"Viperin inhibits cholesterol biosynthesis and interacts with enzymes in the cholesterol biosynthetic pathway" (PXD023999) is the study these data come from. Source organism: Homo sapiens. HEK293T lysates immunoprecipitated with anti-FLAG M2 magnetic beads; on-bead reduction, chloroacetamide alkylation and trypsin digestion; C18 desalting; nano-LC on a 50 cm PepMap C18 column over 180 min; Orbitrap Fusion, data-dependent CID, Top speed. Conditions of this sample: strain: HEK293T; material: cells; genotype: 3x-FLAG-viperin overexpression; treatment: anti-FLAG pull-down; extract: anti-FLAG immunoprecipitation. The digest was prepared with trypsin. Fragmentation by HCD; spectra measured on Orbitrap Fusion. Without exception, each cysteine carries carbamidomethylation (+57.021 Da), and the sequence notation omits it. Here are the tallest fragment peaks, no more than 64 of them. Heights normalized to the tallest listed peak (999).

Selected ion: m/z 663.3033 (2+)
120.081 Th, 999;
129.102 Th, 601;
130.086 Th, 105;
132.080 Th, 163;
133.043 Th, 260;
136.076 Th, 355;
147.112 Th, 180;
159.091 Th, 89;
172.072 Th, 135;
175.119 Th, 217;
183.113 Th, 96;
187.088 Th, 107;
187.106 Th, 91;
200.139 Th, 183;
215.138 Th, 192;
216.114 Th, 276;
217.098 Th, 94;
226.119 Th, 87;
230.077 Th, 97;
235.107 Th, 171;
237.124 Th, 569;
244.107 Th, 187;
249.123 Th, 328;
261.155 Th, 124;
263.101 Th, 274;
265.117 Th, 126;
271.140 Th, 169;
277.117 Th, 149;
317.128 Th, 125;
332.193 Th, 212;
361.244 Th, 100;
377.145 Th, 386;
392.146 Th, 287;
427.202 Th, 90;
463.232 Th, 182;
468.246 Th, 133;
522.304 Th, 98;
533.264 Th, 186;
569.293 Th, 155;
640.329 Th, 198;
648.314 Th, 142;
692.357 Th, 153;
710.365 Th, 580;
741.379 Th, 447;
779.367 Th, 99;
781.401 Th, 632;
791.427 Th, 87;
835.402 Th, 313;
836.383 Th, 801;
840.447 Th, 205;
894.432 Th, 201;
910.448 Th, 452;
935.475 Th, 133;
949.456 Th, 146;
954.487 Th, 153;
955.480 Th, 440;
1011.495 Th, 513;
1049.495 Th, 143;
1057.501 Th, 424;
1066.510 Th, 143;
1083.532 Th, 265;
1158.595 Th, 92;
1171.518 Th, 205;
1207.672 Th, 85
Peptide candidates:
1. FDNIGMNAMANK	high
Mods: none | Bond coverage: 8 of 11 | Source protein: CCAAT/enhancer-binding protein zeta (CEBPZ, Q03701) | Organism: Homo sapiens | Residues whose order the peaks leave open: F1-D2, G5-M6, N7-A8
Assignments:
120.081 Th, 999 (immonium F);
129.102 Th, 601 (y1-H2O);
130.086 Th, 105 (y1-NH3);
132.080 Th, 163 (unassigned);
133.043 Th, 260 (unassigned);
136.076 Th, 355 (unassigned);
147.112 Th, 180 (y1);
159.091 Th, 89 (unassigned);
172.072 Th, 135 (unassigned);
175.119 Th, 217 (unassigned);
183.113 Th, 96 (unassigned);
187.088 Th, 107 (unassigned);
187.106 Th, 91 (unassigned);
200.139 Th, 183 (unassigned);
215.138 Th, 192 (unassigned);
216.114 Th, 276 (unassigned);
217.098 Th, 94 (unassigned);
226.119 Th, 87 (unassigned);
230.077 Th, 97 (unassigned);
235.107 Th, 171 (a2);
237.124 Th, 569 (unassigned);
244.107 Th, 187 (unassigned);
249.123 Th, 328 (unassigned);
261.155 Th, 124 (y2);
263.101 Th, 274 (b2);
265.117 Th, 126 (unassigned);
271.140 Th, 169 (unassigned);
277.117 Th, 149 (unassigned);
317.128 Th, 125 (int. MNA);
332.193 Th, 212 (y3);
361.244 Th, 100 (unassigned);
377.145 Th, 386 (b3);
392.146 Th, 287 (unassigned);
427.202 Th, 90 (unassigned);
463.232 Th, 182 (y4);
468.246 Th, 133 (unassigned);
522.304 Th, 98 (unassigned);
533.264 Th, 186 (unassigned);
569.293 Th, 155 (unassigned);
640.329 Th, 198 (unassigned);
648.314 Th, 142 (y6);
692.357 Th, 153 (unassigned);
710.365 Th, 580 (unassigned);
741.379 Th, 447 (unassigned);
779.367 Th, 99 (unassigned);
781.401 Th, 632 (unassigned);
791.427 Th, 87 (unassigned);
835.402 Th, 313 (unassigned);
836.383 Th, 801 (y8);
840.447 Th, 205 (unassigned);
894.432 Th, 201 (unassigned);
910.448 Th, 452 (unassigned);
935.475 Th, 133 (unassigned);
949.456 Th, 146 (y9);
954.487 Th, 153 (unassigned);
955.480 Th, 440 (unassigned);
1011.495 Th, 513 (unassigned);
1049.495 Th, 143 (unassigned);
1057.501 Th, 424 (unassigned);
1066.510 Th, 143 (unassigned);
1083.532 Th, 265 (unassigned);
1158.595 Th, 92 (unassigned);
1171.518 Th, 205 (unassigned);
1207.672 Th, 85 (unassigned)
Apparently also in the isolation window: GWQDVTATSAYK (2+), giving b2 244.107, y4 468.246, y5 569.293, y6 640.329, y7 741.379, y8 840.447, y10 1083.532